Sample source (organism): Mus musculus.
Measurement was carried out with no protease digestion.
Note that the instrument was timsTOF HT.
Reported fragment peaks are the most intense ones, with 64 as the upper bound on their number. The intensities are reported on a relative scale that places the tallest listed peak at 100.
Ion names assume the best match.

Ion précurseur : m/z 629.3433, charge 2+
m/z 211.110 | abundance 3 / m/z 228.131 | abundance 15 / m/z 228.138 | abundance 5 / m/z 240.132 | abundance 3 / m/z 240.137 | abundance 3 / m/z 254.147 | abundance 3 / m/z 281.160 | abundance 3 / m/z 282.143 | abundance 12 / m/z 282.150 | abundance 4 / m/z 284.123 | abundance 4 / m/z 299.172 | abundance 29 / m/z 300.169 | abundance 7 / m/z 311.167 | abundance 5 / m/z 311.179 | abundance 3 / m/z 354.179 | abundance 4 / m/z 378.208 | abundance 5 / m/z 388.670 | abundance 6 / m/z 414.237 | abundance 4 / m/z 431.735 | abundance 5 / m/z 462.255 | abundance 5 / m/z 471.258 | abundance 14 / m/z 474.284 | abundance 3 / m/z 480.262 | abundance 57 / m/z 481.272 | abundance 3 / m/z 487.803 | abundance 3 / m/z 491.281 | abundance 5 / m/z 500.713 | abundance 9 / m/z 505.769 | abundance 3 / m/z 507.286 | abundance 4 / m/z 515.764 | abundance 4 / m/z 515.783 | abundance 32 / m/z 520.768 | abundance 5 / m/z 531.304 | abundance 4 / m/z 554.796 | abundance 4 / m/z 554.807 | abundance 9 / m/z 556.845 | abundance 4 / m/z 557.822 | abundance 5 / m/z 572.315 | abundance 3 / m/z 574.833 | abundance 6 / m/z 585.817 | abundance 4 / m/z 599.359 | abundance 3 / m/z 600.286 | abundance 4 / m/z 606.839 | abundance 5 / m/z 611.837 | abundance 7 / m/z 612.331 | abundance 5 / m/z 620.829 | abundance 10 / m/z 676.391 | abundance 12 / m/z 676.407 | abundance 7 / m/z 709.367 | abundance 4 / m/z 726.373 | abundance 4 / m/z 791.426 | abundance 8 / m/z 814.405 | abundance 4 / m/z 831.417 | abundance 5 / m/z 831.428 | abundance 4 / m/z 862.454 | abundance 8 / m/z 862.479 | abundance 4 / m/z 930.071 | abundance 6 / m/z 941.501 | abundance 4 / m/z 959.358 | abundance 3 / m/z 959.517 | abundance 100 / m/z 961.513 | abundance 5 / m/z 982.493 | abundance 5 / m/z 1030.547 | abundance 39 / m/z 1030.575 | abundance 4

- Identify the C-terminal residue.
  Lysine (K)

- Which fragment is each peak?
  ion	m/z
b(2)-NH3	211.110
b(2)	228.131
internal APA	240.132
b(3)-H2O	281.160
b(3)-NH3	282.143
internal PAD	284.123
b(3)	299.172
b(4)-H2O	378.208
internal DGKL	414.237
y(9) 2+	431.735
y(10)-H2O 2+	471.258
y(10) 2+	480.262
y(5)	491.281
y(11) 2+	515.783
y(12) 2+	572.315
prec-NH3 2+	620.829
y(7)	676.391
y(8)	791.426
y(9)	862.454
b(9)-H2O	862.479
y(10)-H2O	941.501
y(10)	959.517
y(11)	1030.547

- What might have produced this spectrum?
  NLAPADGKLSGSK, probability 0.99

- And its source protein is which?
  EH domain-containing protein 2 (Ehd2, Q8BH64), residues 459 to 471.